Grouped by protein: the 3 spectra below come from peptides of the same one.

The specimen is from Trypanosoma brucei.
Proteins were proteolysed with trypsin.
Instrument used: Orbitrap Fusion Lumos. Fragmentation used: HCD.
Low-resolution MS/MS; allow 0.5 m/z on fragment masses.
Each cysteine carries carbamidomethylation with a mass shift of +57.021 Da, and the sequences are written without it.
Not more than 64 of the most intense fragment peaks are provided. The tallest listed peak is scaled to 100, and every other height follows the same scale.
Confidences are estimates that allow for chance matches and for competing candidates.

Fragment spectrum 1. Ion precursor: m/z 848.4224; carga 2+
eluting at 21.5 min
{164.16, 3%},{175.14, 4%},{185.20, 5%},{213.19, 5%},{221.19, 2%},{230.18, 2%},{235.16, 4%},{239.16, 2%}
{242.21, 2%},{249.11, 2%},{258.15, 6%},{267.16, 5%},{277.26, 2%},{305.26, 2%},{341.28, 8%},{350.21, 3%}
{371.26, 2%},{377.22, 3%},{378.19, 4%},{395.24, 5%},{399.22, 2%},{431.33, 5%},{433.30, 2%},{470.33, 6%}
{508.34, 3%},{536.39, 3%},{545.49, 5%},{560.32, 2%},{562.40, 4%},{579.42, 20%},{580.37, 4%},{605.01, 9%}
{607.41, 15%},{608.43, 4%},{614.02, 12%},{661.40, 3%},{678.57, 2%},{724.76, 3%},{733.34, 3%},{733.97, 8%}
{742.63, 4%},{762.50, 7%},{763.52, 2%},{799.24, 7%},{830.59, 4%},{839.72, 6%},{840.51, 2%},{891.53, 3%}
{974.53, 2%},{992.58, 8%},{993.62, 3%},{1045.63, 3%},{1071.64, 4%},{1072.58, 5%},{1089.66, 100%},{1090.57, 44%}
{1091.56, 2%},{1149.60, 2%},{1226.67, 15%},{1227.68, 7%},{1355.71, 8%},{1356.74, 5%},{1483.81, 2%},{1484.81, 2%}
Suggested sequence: VLQEHPTETTEQQR
Match probability: 99%
Assigned peaks: y1+ = 175.14, y3+ = 431.33, y4+ = 560.32, y5+ = 661.40, y6+ = 762.50, y7+ = 891.53, y8+ = 992.58, y9+ = 1089.66, y9++ = 545.49, y10+ = 1226.67, y10++ = 614.02, y11+ = 1355.71, y11++ = 678.57, y12+ = 1483.81, b2+ = 213.19, b3+ = 341.28, b4+ = 470.33, b5+ = 607.41, y8-H2O+ = 974.53, y9-H2O+ = 1071.64, y9-NH3+ = 1072.58, y10-H2O++ = 605.01, a2+ = 185.20, a5+ = 579.42, b5+ isotope = 608.43, y6+ isotope = 763.52, y8+ isotope = 993.62, y9+ isotope = 1090.57, y10+ isotope = 1227.68, y11+ isotope = 1356.74, y12+ isotope = 1484.81

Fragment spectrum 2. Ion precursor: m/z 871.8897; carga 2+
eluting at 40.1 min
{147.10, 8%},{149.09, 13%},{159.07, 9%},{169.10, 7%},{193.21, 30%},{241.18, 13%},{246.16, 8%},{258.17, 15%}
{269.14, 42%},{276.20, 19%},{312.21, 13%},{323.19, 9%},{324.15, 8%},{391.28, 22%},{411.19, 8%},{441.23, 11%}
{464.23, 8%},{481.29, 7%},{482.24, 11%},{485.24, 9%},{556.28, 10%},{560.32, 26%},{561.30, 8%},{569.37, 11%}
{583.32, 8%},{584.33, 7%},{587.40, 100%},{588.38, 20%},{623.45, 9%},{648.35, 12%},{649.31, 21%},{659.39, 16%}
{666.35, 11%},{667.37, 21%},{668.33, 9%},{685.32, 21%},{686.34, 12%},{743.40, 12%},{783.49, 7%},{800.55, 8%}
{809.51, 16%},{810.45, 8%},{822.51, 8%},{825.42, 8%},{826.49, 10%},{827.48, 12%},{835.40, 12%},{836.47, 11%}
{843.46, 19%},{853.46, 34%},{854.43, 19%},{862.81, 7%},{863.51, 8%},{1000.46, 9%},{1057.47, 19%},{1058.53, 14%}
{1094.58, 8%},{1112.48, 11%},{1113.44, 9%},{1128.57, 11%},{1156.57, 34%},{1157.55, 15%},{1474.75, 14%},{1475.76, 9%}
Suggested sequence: HMTDAEWEGVPVDEK
Match probability: 99%
Assigned peaks: y1+ = 147.10, y2+ = 276.20, y3+ = 391.28, y5+ = 587.40, y7+ = 743.40, y9+ = 1058.53, y13+ = 1474.75, b2+ = 269.14, b4+ = 485.24, b5+ = 556.28, b6+ = 685.32, b8+ = 1000.46, b9+ = 1057.47, b10+ = 1156.57, y2-H2O+ = 258.17, y5-H2O+ = 569.37, b6-H2O+ = 667.37, b7-H2O+ = 853.46, a2+ = 241.18, a10+ = 1128.57, parent-H2O++ = 862.81, W immonium = 159.07, y5+ isotope = 588.38, b6-H2O+ isotope = 668.33, b7-H2O+ isotope = 854.43, b10+ isotope = 1157.55, y13+ isotope = 1475.76

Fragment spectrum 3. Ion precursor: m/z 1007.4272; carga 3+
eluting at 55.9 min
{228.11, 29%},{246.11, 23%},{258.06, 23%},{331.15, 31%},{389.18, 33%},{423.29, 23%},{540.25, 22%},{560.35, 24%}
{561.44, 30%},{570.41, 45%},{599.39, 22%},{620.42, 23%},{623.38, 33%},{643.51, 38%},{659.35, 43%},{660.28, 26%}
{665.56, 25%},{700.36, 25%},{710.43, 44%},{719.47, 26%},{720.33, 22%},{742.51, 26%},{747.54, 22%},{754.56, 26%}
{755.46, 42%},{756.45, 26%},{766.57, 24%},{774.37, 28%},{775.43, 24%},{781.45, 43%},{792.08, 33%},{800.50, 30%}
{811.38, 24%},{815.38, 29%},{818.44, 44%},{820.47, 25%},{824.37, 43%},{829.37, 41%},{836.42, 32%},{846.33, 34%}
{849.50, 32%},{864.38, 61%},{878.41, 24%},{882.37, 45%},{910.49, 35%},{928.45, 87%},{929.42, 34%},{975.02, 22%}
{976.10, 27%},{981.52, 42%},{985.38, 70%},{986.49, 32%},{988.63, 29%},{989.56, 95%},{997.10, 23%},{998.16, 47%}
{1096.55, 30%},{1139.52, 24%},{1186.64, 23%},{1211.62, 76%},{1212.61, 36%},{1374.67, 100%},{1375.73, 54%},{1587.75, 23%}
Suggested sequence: TEGDHCEVGPGM[Oxidation]FNVYDDAEASSLFEK
Match probability: 99%
Assigned peaks: y3+ = 423.29, y5+ = 623.38, y6+ = 710.43, y7+ = 781.45, y8+ = 910.49, y9+ = 981.52, y10+ = 1096.55, y11+ = 1211.62, y12+ = 1374.67, y14+ = 1587.75, b5+ = 540.25, b6+ = 700.36, b7+ = 829.37, b8+ = 928.45, b9+ = 985.38, b11+ = 1139.52, b11++ = 570.41, b14++ = 774.37, b7-H2O+ = 811.38, b8+ isotope = 929.42, b9+ isotope = 986.49, y11+ isotope = 1212.61, y12+ isotope = 1375.73

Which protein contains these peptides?
Kinteoplast poly(A) polymerase complex 1 subunit (Tb11.01.7510, Q381K1).

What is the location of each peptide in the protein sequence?
HMTDAEWEGVPVDEK (87-101), VLQEHPTETTEQQR (111-124), TEGDHCEVGPGMFNVYDDAEASSLFEK (534-560).

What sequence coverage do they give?
56 of its 754 residues (7%).